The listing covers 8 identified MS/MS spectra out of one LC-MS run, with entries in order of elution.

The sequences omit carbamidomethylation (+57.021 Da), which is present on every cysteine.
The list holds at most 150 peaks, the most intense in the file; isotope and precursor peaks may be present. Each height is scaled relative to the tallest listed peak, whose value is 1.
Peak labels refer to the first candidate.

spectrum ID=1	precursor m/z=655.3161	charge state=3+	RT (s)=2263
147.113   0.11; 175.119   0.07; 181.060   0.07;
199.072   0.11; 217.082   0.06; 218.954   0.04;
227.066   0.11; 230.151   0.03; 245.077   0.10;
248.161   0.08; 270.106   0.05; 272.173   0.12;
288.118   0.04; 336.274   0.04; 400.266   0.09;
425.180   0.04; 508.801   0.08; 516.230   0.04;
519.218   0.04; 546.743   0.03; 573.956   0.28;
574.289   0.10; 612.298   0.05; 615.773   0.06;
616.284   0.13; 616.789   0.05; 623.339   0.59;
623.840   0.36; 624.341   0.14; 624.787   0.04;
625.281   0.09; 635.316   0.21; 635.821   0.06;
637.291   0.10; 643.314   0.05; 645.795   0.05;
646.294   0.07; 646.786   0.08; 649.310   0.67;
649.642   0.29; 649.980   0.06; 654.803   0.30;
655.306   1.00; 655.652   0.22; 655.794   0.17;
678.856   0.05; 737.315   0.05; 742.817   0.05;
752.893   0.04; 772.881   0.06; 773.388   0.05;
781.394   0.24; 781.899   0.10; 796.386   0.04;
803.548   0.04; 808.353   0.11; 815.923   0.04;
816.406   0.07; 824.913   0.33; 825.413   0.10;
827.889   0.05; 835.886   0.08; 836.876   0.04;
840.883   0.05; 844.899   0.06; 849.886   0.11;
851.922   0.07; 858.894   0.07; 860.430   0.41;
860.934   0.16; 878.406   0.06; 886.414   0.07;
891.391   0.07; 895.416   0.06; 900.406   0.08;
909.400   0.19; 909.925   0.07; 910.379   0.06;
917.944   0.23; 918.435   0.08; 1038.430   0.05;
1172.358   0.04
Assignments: [(147.113, "y1"), (248.161, "y2"), (508.801, "y9^2"), (752.893, "y13^2"), (781.394, "y14^2"), (824.913, "y15^2"), (860.430, "y16^2"), (573.956, "y16^3"), (917.944, "y17^2"), (612.298, "y17^3"), (245.077, "b2"), (858.894, "b16^2"), (230.151, "y2-18"), (678.856, "y12-17^2"), (772.881, "y14-17^2"), (816.406, "y15-17^2"), (851.922, "y16-17^2"), (227.066, "b2-18"), (742.817, "b14-18^2"), (849.886, "b16-18^2"), (900.406, "b17-18^2"), (217.082, "a2"), (288.118, "a3"), (649.310, "prec-18^3"), (574.289, "y16^3 isotope"), (649.642, "prec-18^3 isotope"), (649.980, "prec-18^3 2nd isotope"), (773.388, "y14-17^2 isotope"), (781.899, "y14^2 isotope"), (825.413, "y15^2 isotope"), (860.934, "y16^2 isotope")]
Call: EDASGMNNERRGQGLTTK 99%
Error: +4.4 ppm | Intensity explained: 42% | Backbone bonds with an ion: 8 of 17 | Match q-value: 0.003

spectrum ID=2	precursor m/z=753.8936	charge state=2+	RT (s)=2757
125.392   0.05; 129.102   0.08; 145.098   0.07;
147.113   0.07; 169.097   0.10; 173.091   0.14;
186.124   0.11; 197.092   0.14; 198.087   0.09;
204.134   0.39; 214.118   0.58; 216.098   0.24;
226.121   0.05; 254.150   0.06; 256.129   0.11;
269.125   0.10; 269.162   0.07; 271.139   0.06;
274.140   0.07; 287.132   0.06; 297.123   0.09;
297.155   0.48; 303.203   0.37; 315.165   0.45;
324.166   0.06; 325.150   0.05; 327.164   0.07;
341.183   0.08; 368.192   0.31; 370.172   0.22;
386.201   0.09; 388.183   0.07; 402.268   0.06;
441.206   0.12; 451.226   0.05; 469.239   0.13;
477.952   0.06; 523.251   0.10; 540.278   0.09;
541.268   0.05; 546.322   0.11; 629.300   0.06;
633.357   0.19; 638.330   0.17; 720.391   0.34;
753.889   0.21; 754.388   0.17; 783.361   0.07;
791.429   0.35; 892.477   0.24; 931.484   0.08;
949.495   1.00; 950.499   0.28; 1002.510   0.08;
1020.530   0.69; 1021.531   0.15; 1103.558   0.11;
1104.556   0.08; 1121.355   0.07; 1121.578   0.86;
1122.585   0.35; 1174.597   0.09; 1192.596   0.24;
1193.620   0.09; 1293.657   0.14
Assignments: [(147.113, "y1"), (204.134, "y2"), (303.203, "y3"), (402.268, "y4"), (546.322, "y6"), (633.357, "y7"), (720.391, "y8"), (791.429, "y9"), (892.477, "y10"), (949.495, "y11"), (1020.530, "y12"), (1121.578, "y13"), (1192.596, "y14"), (1293.657, "y15"), (214.118, "b2"), (315.165, "b3"), (386.201, "b4"), (129.102, "y1-18"), (931.484, "y11-18"), (1002.510, "y12-18"), (1103.558, "y13-18"), (1174.597, "y14-18"), (638.330, "y15-18^2"), (197.092, "b2-17"), (297.155, "b3-18"), (368.192, "b4-18"), (469.239, "b5-18"), (540.278, "b6-18"), (541.268, "b6-17"), (186.124, "a2"), (753.889, "prec^2"), (145.098, "internal TA-28"), (173.091, "internal TA"), (198.087, "internal NT-18"), (216.098, "internal NT"), (256.129, "internal TAT-18"), (269.125, "internal NTA-18"), (274.140, "internal TAT"), (287.132, "internal NTA"), (388.183, "internal NTAT"), (754.388, "prec^2 isotope"), (950.499, "y11 isotope"), (1021.531, "y12 isotope"), (1104.556, "y13-18 isotope"), (1122.585, "y13 isotope")]
Call: VNTATAGTASSGSVVGK 99%
Error: +2.7 ppm | Intensity explained: 87% | Backbone bonds with an ion: 14 of 16 | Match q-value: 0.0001 | From protein: Dihydrolipoamide acetyltransferase (ECC02_009508, A0A7J6XTZ5)

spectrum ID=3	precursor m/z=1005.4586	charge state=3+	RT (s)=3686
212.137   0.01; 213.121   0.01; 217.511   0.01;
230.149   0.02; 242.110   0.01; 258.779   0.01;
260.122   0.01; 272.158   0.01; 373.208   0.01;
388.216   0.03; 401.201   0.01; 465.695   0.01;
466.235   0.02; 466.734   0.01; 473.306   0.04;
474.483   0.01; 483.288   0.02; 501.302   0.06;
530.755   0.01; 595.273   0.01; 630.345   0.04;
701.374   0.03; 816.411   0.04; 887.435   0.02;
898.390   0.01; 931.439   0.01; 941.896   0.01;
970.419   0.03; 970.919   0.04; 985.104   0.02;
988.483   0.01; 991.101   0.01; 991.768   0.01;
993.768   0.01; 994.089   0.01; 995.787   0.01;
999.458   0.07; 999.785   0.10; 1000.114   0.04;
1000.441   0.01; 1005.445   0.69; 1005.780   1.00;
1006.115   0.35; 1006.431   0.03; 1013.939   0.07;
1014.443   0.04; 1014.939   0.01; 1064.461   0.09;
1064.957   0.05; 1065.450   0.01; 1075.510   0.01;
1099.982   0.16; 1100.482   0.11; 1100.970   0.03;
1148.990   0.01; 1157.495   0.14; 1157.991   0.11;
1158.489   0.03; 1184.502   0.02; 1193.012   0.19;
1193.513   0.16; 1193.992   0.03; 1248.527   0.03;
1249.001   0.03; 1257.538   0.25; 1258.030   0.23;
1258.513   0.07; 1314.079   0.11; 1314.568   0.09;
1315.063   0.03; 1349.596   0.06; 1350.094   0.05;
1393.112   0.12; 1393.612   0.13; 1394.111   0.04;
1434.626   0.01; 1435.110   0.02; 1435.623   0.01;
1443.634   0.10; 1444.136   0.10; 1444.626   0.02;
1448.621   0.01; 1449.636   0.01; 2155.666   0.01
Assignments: [(466.235, "y7^2"), (530.755, "y8^2"), (595.273, "y9^2"), (898.390, "y15^2"), (941.896, "y16^2"), (970.419, "y17^2"), (1013.939, "y18^2"), (1064.461, "y19^2"), (1099.982, "y20^2"), (1157.495, "y21^2"), (1193.012, "y22^2"), (1257.538, "y23^2"), (1314.079, "y24^2"), (1349.596, "y25^2"), (1393.112, "y26^2"), (1443.634, "y27^2"), (230.149, "b2"), (388.216, "b4"), (501.302, "b5"), (630.345, "b6"), (701.374, "b7"), (816.411, "b8"), (887.435, "b9"), (988.483, "b10"), (1075.510, "b11"), (1148.990, "y21-17^2"), (1184.502, "y22-17^2"), (1248.527, "y23-18^2"), (1249.001, "y23-17^2"), (1434.626, "y27-18^2"), (1435.110, "y27-17^2"), (212.137, "b2-18"), (213.121, "b2-17"), (483.288, "b5-18"), (473.306, "a5"), (999.458, "prec-18^3"), (260.122, "internal TSA"), (272.158, "internal SAI"), (373.208, "internal TSAI"), (401.201, "internal SAIE"), (466.734, "y7^2 isotope"), (970.919, "y17^2 isotope"), (999.785, "prec-18^3 isotope"), (1000.114, "prec-18^3 2nd isotope"), (1000.441, "prec-18^3 3rd isotope"), (1014.443, "y18^2 isotope"), (1014.939, "y18^2 2nd isotope"), (1064.957, "y19^2 isotope"), (1065.450, "y19^2 2nd isotope"), (1100.482, "y20^2 isotope"), (1157.991, "y21^2 isotope"), (1158.489, "y21^2 2nd isotope"), (1193.513, "y22^2 isotope"), (1258.030, "y23^2 isotope"), (1350.094, "y25^2 isotope"), (1393.612, "y26^2 isotope"), (1394.111, "y26^2 2nd isotope"), (1435.623, "y27-17^2 isotope"), (1444.136, "y27^2 isotope"), (1444.626, "y27^2 2nd isotope")]
Call: KTSAIEADATSGSGSTTMEEEQRQQSER 99%
Error: +0.3 ppm | Intensity explained: 57% | Backbone bonds with an ion: 16 of 27 | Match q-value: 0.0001

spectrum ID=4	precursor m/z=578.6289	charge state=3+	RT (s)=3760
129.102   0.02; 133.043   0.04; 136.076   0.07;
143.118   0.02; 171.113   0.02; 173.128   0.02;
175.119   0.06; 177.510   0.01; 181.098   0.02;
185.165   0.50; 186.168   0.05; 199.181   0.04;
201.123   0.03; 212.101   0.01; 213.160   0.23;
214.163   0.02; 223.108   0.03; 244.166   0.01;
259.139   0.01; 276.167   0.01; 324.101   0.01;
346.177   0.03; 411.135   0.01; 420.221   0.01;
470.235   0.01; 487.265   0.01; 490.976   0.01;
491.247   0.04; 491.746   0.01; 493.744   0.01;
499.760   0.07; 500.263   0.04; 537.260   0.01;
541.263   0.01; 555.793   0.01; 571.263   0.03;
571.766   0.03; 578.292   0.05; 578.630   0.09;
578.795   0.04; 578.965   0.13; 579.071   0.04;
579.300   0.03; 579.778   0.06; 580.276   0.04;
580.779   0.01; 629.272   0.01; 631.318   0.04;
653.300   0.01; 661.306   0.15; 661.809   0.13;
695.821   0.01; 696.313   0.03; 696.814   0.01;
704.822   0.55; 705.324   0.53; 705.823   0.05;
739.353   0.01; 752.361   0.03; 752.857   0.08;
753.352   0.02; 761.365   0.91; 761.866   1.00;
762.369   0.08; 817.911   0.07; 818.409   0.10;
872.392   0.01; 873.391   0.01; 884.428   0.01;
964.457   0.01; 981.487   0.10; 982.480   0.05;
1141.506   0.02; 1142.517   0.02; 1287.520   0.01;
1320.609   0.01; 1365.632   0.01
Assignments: [(175.119, "y1"), (276.167, "y2"), (487.265, "y4"), (631.318, "y6"), (499.760, "y9^2"), (661.306, "y11^2"), (704.822, "y12^2"), (761.365, "y13^2"), (817.911, "y14^2"), (213.160, "b2"), (259.139, "y2-17"), (470.235, "y4-17"), (884.428, "y8-17"), (981.487, "y9-17"), (491.247, "y9-17^2"), (1141.506, "y10-17"), (571.263, "y10-17^2"), (695.821, "y12-18^2"), (696.313, "y12-17^2"), (752.361, "y13-18^2"), (752.857, "y13-17^2"), (185.165, "a2"), (578.630, "prec^3"), (173.128, "internal IS-28"), (201.123, "internal IS"), (212.101, "internal PN"), (324.101, "internal YC"), (411.135, "internal SYC"), (133.043, "imm. C(cam)"), (136.076, "imm. Y"), (186.168, "a2 isotope"), (214.163, "b2 isotope"), (491.746, "y9-17^2 isotope"), (500.263, "y9^2 isotope"), (571.766, "y10-17^2 isotope"), (578.965, "prec^3 isotope"), (579.300, "prec^3 2nd isotope"), (661.809, "y11^2 isotope"), (696.814, "y12-17^2 isotope"), (705.324, "y12^2 isotope"), (705.823, "y12^2 2nd isotope"), (761.866, "y13^2 isotope"), (762.369, "y13^2 2nd isotope"), (818.409, "y14^2 isotope"), (1142.517, "y10-17 isotope")]
Call: VIISYCPNRGSPNTR 99%
Error: -1.7 ppm | Intensity explained: 89% | Backbone bonds with an ion: 9 of 14 | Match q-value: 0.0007

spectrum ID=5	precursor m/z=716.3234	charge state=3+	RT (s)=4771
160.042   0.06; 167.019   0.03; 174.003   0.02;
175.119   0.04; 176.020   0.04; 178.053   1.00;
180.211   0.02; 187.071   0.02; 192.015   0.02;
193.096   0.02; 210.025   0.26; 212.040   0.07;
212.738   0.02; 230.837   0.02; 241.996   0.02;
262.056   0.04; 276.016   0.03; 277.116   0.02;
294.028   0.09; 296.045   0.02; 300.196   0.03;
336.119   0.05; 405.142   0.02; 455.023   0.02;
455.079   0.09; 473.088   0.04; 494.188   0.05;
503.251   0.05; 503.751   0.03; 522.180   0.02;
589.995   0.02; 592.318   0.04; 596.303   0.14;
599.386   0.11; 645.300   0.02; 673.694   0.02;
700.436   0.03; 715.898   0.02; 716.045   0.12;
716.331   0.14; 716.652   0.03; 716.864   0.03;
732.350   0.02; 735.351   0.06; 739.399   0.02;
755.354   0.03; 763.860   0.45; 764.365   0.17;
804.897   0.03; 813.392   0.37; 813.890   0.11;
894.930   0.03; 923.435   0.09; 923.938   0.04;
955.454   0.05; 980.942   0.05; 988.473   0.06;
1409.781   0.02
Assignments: [(175.119, "y1"), (503.251, "y7^2"), (596.303, "y9^2"), (735.351, "y11^2"), (763.860, "y12^2"), (813.392, "y13^2"), (894.930, "y14^2"), (923.435, "y15^2"), (980.942, "y16^2"), (187.071, "b2"), (522.180, "b5"), (988.473, "y7-17"), (645.300, "y10-17^2"), (755.354, "y12-17^2"), (494.188, "a5"), (336.119, "internal DGY"), (503.751, "y7^2 isotope"), (764.365, "y12^2 isotope"), (813.890, "y13^2 isotope"), (923.938, "y15^2 isotope")]
Call: ADDGYVGYDSVPYHRYNR 99%
Error: -1.0 ppm | Intensity explained: 41% | Backbone bonds with an ion: 9 of 17 | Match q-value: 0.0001

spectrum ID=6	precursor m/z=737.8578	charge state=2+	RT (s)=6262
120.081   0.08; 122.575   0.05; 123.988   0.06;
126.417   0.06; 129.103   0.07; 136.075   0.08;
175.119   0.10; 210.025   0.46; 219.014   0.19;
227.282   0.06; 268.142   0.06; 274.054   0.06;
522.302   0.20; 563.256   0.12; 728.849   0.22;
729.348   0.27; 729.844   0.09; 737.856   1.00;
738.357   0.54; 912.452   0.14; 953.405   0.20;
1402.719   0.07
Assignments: [(175.119, "y1"), (522.302, "y4"), (912.452, "y7"), (563.256, "b4"), (953.405, "b7"), (268.142, "b2-17"), (728.849, "prec-18^2"), (729.348, "prec-17^2"), (737.856, "prec^2"), (120.081, "imm. F"), (136.075, "imm. Y"), (729.844, "prec-17^2 isotope"), (738.357, "prec^2 isotope")]
Call: QRYDFQDLSFR 90%
Error: +0.7 ppm | Intensity explained: 74% | Backbone bonds with an ion: 3 of 10 | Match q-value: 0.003

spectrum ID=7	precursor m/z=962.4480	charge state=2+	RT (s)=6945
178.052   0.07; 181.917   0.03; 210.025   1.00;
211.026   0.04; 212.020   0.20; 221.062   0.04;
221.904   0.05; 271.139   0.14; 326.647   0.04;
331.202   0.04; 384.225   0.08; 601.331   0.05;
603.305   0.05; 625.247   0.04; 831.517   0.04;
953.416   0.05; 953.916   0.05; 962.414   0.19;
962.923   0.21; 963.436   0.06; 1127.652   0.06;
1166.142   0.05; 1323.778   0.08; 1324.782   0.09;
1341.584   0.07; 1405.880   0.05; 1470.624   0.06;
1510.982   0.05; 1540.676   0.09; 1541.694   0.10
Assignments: [(603.305, "y5"), (1341.584, "y10"), (1540.676, "y12"), (271.139, "b3"), (384.225, "b4")]
Call: AAQLAQWEYEMQAQEK 90%
Error: -0.9 ppm | Intensity explained: 14% | Backbone bonds with an ion: 4 of 15 | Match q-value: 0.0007

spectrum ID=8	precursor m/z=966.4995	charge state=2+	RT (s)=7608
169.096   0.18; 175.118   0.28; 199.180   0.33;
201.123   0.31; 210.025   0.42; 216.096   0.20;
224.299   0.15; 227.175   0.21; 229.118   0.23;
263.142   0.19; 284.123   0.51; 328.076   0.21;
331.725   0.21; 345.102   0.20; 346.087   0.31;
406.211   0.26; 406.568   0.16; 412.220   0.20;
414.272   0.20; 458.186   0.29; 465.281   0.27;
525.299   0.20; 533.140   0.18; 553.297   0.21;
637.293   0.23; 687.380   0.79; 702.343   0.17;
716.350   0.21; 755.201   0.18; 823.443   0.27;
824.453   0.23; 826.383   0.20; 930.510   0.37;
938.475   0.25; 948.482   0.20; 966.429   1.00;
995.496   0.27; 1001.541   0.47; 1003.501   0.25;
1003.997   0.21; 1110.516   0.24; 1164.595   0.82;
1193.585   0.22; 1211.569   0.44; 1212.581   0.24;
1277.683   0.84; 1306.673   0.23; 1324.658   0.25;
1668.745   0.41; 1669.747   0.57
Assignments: [(406.211, "y3"), (687.380, "y6"), (930.510, "y9"), (1001.541, "y10"), (1164.595, "y11"), (1277.683, "y12"), (216.096, "b2"), (637.293, "b7-18"), (1324.658, "b14-18"), (284.123, "internal PAD"), (553.297, "internal PADGVL")]
Call: TNPADGVLYAAATPLAMQK 90%
Error: +1.1 ppm | Intensity explained: 32% | Backbone bonds with an ion: 7 of 18 | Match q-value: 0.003

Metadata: The study's record names Leishmania tarentolae and Trypanosoma cruzi cruzi. Cryo-EM study of mitoribosomes purified from the kinetoplastid parasites Leishmania tarentolae and Trypanosoma cruzi. Proteomics of the purified mitoribosome samples identifies their protein composition. The two species are analysed separately, without a treatment comparison. Digest: trypsin. The spectra were recorded on Q Exactive.